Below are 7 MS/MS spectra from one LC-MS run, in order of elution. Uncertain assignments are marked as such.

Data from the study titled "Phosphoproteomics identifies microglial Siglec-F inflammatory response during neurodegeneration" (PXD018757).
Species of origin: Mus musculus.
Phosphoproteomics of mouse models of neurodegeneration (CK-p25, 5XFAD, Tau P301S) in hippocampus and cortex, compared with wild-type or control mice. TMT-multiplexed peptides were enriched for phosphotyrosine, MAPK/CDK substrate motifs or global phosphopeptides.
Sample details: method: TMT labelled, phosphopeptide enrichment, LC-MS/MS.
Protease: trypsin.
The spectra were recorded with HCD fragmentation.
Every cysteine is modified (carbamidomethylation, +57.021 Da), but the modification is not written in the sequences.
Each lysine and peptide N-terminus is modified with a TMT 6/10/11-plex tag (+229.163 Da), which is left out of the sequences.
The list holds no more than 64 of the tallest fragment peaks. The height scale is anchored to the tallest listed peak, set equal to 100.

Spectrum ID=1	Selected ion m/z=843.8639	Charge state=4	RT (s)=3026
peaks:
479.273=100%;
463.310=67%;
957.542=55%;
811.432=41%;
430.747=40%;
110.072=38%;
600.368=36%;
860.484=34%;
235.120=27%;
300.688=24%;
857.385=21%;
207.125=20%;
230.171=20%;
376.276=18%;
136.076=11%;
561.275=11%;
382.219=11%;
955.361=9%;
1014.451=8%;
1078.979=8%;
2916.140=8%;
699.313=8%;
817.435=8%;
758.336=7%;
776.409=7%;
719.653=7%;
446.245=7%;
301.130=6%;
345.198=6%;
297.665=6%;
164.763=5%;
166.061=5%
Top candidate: DTDS[Phospho]TGS[Phospho]PDRDGM[Oxidation]QPSPHEPPYHSK
ID confidence: less likely, 35%
Other contenders: DTDS[Phospho]TGSPDRDGM[Oxidation]QPS[Phospho]PHEPPYHSK - less likely, 15%; DTDST[Phospho]GS[Phospho]PDRDGM[Oxidation]QPSPHEPPYHSK - less likely, 15%; DTDST[Phospho]GSPDRDGM[Oxidation]QPS[Phospho]PHEPPYHSK - less likely, 5%
The peaks do not settle the modification site.
Measured neutral mass: 3371.426 Da
Matched peaks under the best match: immonium H = 110.072, immonium Y = 136.076, internal PH-CO = 207.125, tag ion = 230.171, internal PH = 235.120, y3(2+) = 300.688, internal YH = 301.130, b1 = 345.198, y1 = 376.276, y4(2+) = 382.219, y5(2+) = 430.747, b2 = 446.245, y2 = 463.310, y6(2+) = 479.273, b3 = 561.275, y3 = 600.368, y5 = 860.484, b7-H3PO4 = 955.361, y6 = 957.542

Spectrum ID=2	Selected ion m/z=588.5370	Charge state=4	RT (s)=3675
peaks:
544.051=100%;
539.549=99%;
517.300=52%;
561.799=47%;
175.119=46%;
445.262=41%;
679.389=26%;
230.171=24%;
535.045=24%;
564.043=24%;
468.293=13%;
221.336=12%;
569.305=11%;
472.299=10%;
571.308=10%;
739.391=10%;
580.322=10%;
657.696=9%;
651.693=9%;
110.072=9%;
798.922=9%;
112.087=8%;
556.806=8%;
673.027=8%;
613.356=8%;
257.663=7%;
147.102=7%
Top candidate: GGTPAGS[Phospho]TRGS[Phospho]PTRPNPPVR
ID confidence: more likely than not, 65%
Other contenders: GGTPAGST[Phospho]RGS[Phospho]PTRPNPPVR - less likely, 25%
The peaks do not settle the modification site.
Measured neutral mass: 2350.119 Da
Matched peaks under the best match: immonium R-NH3 = 112.087, y1 = 175.119, tag ion = 230.171, b3 = 445.262, y4 = 468.293, y9(2+) = 517.300, p-H3PO4(4+) = 564.043, y11-H3PO4(2+) = 580.322, b5 = 613.356, y6 = 679.389, b7-H3PO4 = 739.391

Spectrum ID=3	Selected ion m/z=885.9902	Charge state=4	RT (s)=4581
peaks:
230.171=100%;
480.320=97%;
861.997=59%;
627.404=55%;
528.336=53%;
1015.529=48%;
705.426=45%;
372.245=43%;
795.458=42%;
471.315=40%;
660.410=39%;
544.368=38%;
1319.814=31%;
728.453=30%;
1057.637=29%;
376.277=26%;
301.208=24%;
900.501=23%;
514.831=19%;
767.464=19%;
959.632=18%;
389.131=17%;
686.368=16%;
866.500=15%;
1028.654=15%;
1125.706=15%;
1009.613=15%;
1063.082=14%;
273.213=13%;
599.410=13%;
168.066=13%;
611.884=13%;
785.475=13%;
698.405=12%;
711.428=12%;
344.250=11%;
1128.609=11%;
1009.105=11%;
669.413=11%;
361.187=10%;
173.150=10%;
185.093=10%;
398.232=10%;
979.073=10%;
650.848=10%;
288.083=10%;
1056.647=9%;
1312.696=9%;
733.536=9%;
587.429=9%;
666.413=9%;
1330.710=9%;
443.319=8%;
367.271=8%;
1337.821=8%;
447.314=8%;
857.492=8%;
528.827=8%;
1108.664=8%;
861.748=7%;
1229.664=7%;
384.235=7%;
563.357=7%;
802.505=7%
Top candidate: AAVGVTGNDITTPPNKEPPPS[Phospho]PEKK
ID confidence: almost certain, 99%
Other contenders: nothing close
Calculated mass: 3539.9412 Da
Measured neutral mass: 3539.932 Da
Residues the ladder does not order: N8-S21, P22-E23
Matched peaks: tag ion = 230.171, a1 = 273.213, b1 = 301.208, a2 = 344.250, y2(2+) = 367.271, b2 = 372.245, y1 = 376.277, a3 = 443.319, b3 = 471.315, y4(2+) = 480.320, y5-H3PO4(2+) = 514.831, b4 = 528.336, y6-H3PO4(2+) = 563.357, a5 = 599.410, y7-H3PO4(2+) = 611.884, b5 = 627.404, y8-H3PO4(2+) = 660.410, internal PPNK = 666.413, internal PNKE = 698.405, b6 = 728.453, y2 = 733.536, b7-H2O = 767.464, b7 = 785.475, internal PPNKE = 795.458, y4 = 959.632, y12-H3PO4(2+) = 1009.105, y12-H3PO4(2+) iso1 = 1009.613, y5-H3PO4 = 1028.654, y13-H3PO4(2+) = 1057.637, y6-H3PO4 = 1125.706, b12-NH3 = 1312.696, y8-H3PO4 = 1319.814

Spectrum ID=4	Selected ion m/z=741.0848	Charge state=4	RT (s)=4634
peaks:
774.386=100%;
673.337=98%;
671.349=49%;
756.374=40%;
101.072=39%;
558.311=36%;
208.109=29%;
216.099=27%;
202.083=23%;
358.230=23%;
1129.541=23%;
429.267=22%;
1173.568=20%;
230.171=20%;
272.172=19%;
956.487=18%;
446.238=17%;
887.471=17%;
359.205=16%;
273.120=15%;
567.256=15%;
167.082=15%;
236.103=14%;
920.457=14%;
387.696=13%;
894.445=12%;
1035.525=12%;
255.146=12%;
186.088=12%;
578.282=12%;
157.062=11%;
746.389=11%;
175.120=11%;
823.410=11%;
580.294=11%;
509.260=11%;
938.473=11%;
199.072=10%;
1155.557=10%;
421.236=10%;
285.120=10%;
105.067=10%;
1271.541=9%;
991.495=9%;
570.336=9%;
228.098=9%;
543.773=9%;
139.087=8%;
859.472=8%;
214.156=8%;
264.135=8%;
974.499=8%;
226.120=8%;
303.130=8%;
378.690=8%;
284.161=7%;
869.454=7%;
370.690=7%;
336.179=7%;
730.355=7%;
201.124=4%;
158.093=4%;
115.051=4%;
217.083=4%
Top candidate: QAEDTISNASSQLSS[Phospho]PPTS[Phospho]PQSSPR
ID confidence: about even, 55%
Other contenders: QAEDTISNASSQLS[Phospho]SPPTS[Phospho]PQSSPR - less likely, 20%; QAEDTISNASS[Phospho]QLSSPPTS[Phospho]PQSSPR - less likely, 10%; QAEDTISNAS[Phospho]SQLSSPPTS[Phospho]PQSSPR - less likely, 10%
The peaks do not settle the modification site.
Measured neutral mass: 2960.310 Da
Matched peaks under the best match: immonium Q = 101.072, y1-NH3 = 158.093, y1 = 175.120, internal NA = 186.088, internal DT-H2O = 199.072, internal IS = 201.124, internal SN = 202.083, internal SQ = 216.099, internal DT = 217.083, internal PQ = 226.120, tag ion = 230.171, y2-NH3 = 255.146, y2 = 272.172, internal SNA = 273.120, internal SSQ-H2O = 285.120, internal SSQ = 303.130, y6(2+) = 336.179, b1 = 358.230, y3 = 359.205, y7-H3PO4(2+) = 370.690, b2 = 429.267, y4 = 446.238, b3 = 558.311, y10(2+) = 567.256, y6 = 671.349, b4 = 673.337, a5 = 746.389, b5-H2O = 756.374, b5 = 774.386, a6 = 859.472, b6-H2O = 869.454, b6 = 887.471, y9-H3PO4 = 938.473, b7-H2O = 956.487, b7 = 974.499, y10-H3PO4 = 1035.525

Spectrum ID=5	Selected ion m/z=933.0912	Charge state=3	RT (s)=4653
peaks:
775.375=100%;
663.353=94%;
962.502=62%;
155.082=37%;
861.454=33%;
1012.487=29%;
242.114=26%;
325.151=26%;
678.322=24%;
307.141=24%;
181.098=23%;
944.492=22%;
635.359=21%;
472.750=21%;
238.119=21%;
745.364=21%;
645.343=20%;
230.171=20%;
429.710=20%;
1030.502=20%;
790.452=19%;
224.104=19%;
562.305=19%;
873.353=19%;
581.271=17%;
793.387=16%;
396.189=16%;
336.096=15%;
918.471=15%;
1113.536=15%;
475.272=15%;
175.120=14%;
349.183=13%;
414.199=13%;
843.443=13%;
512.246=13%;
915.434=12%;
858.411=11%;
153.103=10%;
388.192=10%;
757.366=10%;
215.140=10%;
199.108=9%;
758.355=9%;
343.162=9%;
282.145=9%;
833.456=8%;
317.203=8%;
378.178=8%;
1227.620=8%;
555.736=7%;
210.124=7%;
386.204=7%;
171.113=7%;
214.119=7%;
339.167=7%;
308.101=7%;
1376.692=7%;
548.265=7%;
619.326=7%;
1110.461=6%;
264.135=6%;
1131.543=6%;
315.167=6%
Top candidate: SGTSTPTTPGS[Phospho]TAITPGTPPS[Phospho]YSSR
ID confidence: less likely, 30%
Other contenders: SGTSTPTTPGST[Phospho]AITPGTPPS[Phospho]YSSR - less likely, 25%; SGTSTPTTPGSTAITPGT[Phospho]PPS[Phospho]YSSR - less likely, 20%; SGTSTPTTPGSTAIT[Phospho]PGTPPS[Phospho]YSSR - less likely, 10%
The peaks do not settle the modification site.
Measured neutral mass: 2796.252 Da
Matched peaks under the best match: internal PG = 155.082, internal TP-CO = 171.113, y1 = 175.120, internal TP-H2O = 181.098, internal TP = 199.108, internal IT = 215.140, tag ion = 230.171, b1 = 317.203, y3 = 349.183, y7-H3PO4(2+) = 388.192, b3 = 475.272, y4 = 512.246, y10-H2O(2+) = 555.736, b4 = 562.305, y5-H3PO4 = 581.271, a5 = 635.359, b5-H2O = 645.343, b5 = 663.353, y6-H3PO4 = 678.322, y7-H3PO4 = 775.375, a7 = 833.456, b7-H2O = 843.443, b7 = 861.454, y7 = 873.353, b8-H2O = 944.492, b8 = 962.502, y10-H3PO4 = 1030.502, y10-H2O = 1110.461, y11-H3PO4 = 1131.543

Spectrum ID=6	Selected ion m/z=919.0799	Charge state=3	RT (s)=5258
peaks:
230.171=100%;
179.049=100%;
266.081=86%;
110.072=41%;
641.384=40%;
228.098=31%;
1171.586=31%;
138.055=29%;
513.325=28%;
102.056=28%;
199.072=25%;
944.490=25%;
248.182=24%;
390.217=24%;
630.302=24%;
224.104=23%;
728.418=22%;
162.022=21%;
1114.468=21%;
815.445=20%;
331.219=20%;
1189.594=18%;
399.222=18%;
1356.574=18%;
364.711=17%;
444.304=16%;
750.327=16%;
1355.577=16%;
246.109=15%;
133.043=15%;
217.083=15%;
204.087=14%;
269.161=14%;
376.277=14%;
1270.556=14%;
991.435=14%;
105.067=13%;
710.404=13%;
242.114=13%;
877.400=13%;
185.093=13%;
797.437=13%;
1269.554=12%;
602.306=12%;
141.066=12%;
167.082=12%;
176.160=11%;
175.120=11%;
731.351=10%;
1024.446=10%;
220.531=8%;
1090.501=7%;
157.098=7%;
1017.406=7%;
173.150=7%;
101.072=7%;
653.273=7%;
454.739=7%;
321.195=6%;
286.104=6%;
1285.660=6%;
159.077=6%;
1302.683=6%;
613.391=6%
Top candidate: TLS[Phospho]QSSESGTLPSGPPGHTMEVSC
ID confidence: highly likely, 95%
Other contenders: nothing close
Calculated mass: 2754.2081 Da
Measured neutral mass: 2754.218 Da
Residues the ladder does not order: S3-L11, P12-G14, P16-V22
Matched peaks: immonium Q = 101.072, immonium E = 102.056, immonium H = 110.072, immonium C(cam) = 133.043, y1 = 179.049, internal PSG-H2O = 224.104, internal SGT-H2O = 228.098, tag ion = 230.171, internal PSG = 242.114, internal SGT = 246.109, y2 = 266.081, b1 = 331.219, internal TLPS = 399.222, b2 = 444.304, b3-H3PO4 = 513.325, b4-H3PO4 = 641.384, internal PGHTME = 653.273, b5-H3PO4 = 728.418, b6-H3PO4 = 815.445, b7-H3PO4 = 944.490, y9 = 1017.406, y10 = 1114.468, b10-H3PO4 = 1189.594, b10-H2O = 1269.554, b10-H2O iso1 = 1270.556, b11-H3PO4 = 1302.683, y13 = 1355.577, y13 iso1 = 1356.574

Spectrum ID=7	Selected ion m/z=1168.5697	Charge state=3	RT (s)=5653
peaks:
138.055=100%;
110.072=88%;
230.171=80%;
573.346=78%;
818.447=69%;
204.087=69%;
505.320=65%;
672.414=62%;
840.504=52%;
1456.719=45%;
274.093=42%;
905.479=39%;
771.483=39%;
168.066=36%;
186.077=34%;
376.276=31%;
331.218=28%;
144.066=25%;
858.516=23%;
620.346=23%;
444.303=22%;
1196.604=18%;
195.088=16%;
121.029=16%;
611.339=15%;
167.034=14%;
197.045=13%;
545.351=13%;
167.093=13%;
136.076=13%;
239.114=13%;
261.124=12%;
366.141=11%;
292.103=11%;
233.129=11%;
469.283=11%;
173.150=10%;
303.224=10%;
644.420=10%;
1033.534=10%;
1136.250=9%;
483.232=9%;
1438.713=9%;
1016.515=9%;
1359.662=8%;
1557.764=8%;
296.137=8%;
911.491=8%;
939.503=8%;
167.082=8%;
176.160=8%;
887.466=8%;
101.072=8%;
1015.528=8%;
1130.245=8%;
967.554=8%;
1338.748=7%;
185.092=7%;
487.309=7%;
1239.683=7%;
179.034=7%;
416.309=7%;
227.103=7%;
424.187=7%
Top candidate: TLEVVSPS[Phospho]QSVTGSAGHTPYYQSPTDEK
ID confidence: about even, 50%
Other contenders: TLEVVSPSQS[Phospho]VTGSAGHTPYYQSPTDEK - less likely, 20%; TLEVVS[Phospho]PSQSVTGSAGHTPYYQSPTDEK - less likely, 20%
The peaks do not settle the modification site.
Measured neutral mass: 3502.687 Da
Matched peaks under the best match: immonium Q = 101.072, immonium H = 110.072, immonium Y = 136.076, internal SP-H2O = 167.082, internal GH-CO = 167.093, internal SP = 185.092, internal GH = 195.088, tag ion = 230.171, internal PY-CO = 233.129, internal HT = 239.114, internal PY = 261.124, internal GHT = 296.137, a1 = 303.224, b1 = 331.218, y1 = 376.276, a2 = 416.309, internal PYY = 424.187, b2 = 444.303, y2-H2O = 487.309, y2 = 505.320, a3 = 545.351, b3 = 573.346, y3 = 620.346, a4 = 644.420, b4 = 672.414, b5 = 771.483, y5 = 818.447, b6-H2O = 840.504, b6 = 858.516, y6-H2O = 887.466, y6 = 905.479, y7-H2O = 1015.528, y7-NH3 = 1016.515, y7 = 1033.534, y8 = 1196.604, b10-H3PO4 = 1239.683, b11-H3PO4 = 1338.748, y9 = 1359.662, y10-H2O = 1438.713, y10 = 1456.719, y11 = 1557.764